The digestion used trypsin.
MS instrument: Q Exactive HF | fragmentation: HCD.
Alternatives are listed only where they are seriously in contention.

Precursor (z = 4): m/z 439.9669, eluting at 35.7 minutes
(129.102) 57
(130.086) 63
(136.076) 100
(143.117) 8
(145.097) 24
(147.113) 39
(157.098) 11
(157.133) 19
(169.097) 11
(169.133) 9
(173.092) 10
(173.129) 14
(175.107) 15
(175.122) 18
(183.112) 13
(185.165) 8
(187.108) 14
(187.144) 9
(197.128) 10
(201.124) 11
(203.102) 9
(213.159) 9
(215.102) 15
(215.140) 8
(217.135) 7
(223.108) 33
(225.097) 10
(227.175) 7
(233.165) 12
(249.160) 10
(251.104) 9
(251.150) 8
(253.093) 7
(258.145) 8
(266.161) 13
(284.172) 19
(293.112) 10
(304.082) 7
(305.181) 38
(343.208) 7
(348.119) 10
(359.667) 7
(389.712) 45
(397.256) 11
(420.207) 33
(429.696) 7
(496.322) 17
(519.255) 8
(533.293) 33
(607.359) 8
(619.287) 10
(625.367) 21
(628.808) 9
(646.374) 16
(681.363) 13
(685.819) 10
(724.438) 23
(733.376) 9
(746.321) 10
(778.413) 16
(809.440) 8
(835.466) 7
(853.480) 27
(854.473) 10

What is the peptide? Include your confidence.
TTAIDHGDHYILN[+0.9840]GTK, 0.99

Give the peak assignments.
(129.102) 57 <y1-18>
(130.086) 63 <y1-17>
(136.076) 100 <imm(Y)>
(143.117) 8 <?>
(145.097) 24 <?>
(147.113) 39 <y1>
(157.098) 11 <?>
(157.133) 19 <?>
(169.097) 11 <?>
(169.133) 9 <?>
(173.092) 10 <?>
(173.129) 14 <?>
(175.107) 15 <a2>
(175.122) 18 <?>
(183.112) 13 <?>
(185.165) 8 <?>
(187.108) 14 <?>
(187.144) 9 <?>
(197.128) 10 <?>
(201.124) 11 <?>
(203.102) 9 <b2>
(213.159) 9 <?>
(215.102) 15 <?>
(215.140) 8 <?>
(217.135) 7 <?>
(223.108) 33 <?>
(225.097) 10 <?>
(227.175) 7 <?>
(233.165) 12 <?>
(249.160) 10 <?>
(251.104) 9 <?>
(251.150) 8 <?>
(253.093) 7 <?>
(258.145) 8 <y5-18^2>
(266.161) 13 <?>
(284.172) 19 <?>
(293.112) 10 <?>
(304.082) 7 <?>
(305.181) 38 <y3>
(343.208) 7 <?>
(348.119) 10 <?>
(359.667) 7 <?>
(389.712) 45 <?>
(397.256) 11 <?>
(420.207) 33 <y4>
(429.696) 7 <?>
(496.322) 17 <?>
(519.255) 8 <?>
(533.293) 33 <y5>
(607.359) 8 <?>
(619.287) 10 <?>
(625.367) 21 <?>
(628.808) 9 <?>
(646.374) 16 <y6>
(681.363) 13 <?>
(685.819) 10 <y12^2>
(724.438) 23 <?>
(733.376) 9 <?>
(746.321) 10 <?>
(778.413) 16 <?>
(809.440) 8 <y7>
(835.466) 7 <?>
(853.480) 27 <?>
(854.473) 10 <?>

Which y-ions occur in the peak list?
y1, y3, y4, y5, y6, y7 and y12.

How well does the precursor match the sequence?
By calculation the m/z is 439.9680, which means an error of -2.4 ppm.

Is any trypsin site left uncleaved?
Zero missed sites.